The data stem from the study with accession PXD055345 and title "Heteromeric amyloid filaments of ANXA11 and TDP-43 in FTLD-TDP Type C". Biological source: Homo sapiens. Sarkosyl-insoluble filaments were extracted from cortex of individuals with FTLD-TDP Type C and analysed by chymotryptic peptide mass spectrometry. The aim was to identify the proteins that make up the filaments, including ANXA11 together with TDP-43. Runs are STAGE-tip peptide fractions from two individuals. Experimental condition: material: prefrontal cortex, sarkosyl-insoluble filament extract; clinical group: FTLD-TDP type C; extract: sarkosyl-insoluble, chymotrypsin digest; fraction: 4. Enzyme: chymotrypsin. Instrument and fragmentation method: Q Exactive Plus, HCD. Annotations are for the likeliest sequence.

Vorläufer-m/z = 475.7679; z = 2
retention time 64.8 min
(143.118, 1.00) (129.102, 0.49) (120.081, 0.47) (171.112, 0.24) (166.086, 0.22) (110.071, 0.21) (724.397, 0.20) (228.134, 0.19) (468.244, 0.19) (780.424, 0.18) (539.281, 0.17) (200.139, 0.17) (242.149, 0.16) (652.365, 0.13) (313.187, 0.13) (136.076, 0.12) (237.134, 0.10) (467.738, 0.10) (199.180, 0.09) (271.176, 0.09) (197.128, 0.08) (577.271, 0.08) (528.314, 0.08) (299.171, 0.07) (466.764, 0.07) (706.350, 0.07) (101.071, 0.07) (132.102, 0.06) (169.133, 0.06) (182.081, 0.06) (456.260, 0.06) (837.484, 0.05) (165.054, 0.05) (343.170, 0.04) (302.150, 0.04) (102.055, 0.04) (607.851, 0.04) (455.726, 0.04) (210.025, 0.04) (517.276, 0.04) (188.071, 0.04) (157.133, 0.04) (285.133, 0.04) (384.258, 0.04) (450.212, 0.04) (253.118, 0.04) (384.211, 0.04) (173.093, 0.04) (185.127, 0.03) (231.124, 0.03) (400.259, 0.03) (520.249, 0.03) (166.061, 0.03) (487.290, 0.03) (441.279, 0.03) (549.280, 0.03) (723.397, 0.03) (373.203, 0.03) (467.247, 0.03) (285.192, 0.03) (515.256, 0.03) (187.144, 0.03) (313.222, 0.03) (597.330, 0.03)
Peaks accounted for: Imm-F = 120.081, a2 = 143.118, internal AL-CO = 157.133, y1 = 166.086, b2 = 171.112, internal AL = 185.127, a3 = 200.139, b3 = 228.134, internal IGA = 242.149, y2 = 253.118, a4 = 271.176, b4 = 299.171, internal GALA = 313.187, internal LAK = 313.222, internal ALAK = 384.258, precursor-H2O++ = 466.764, y4 = 468.244, y5 = 539.281, y6 = 652.365, y7 = 723.397, y8 = 780.424
Top candidate: GIGALAKSSF
ID confidence: 0.99
Mods: none
Chemical formula: C43H71N11O13
Cleavages seen: 7 of 9
Residues the ladder does not order: G1-I2, K7-S8